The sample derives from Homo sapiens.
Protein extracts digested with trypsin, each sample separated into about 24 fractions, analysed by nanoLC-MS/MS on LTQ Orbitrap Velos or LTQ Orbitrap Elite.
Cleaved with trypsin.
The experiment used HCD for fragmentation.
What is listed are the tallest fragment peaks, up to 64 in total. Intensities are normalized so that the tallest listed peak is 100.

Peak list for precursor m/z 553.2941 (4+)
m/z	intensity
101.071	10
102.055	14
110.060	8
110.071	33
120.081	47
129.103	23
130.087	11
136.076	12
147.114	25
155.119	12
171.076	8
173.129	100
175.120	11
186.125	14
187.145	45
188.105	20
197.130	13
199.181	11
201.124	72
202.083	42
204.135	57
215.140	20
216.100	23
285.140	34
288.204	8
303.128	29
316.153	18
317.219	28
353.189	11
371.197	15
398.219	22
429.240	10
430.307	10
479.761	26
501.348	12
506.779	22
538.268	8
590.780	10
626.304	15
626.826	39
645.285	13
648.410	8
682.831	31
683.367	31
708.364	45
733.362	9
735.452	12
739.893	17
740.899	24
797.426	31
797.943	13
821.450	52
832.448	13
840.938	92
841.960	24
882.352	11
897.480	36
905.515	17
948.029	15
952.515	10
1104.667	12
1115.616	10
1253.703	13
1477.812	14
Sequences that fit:
1) LSN(deam)TLSLDIHENHSFALLGK	fair
2) LSNTLSLDIHENHSFALLGK with an M+1 precursor	speculative
A deamidated peptide is hard to tell from a heavier isotope of the unmodified one.
Observed mass: 2209.147 Da
Matched peaks, taking the likeliest candidate:
| m/z | ion |
|---|---|
| 147.114 | y1 |
| 204.135 | y2 |
| 317.219 | y3 |
| 430.307 | y4 |
| 501.348 | y5 |
| 648.410 | y6 |
| 735.452 | y7 |
| 626.826 | y11^2+ |
| 683.367 | y12^2+ |
| 797.426 | y14^2+ |
| 840.938 | y15^2+ |
| 897.480 | y16^2+ |
| 201.124 | b2 |
| 316.153 | b3 |
| 129.103 | y1-H2O |
| 130.087 | y1-NH3 |
| 186.125 | y2-H2O |
| 173.129 | a2 |
| 187.145 | int. TL-CO |
| 197.130 | int. TL-H2O |
| 215.140 | int. TL |
| 102.055 | Imm-E |
| 110.071 | Imm-H |
| 120.081 | Imm-F |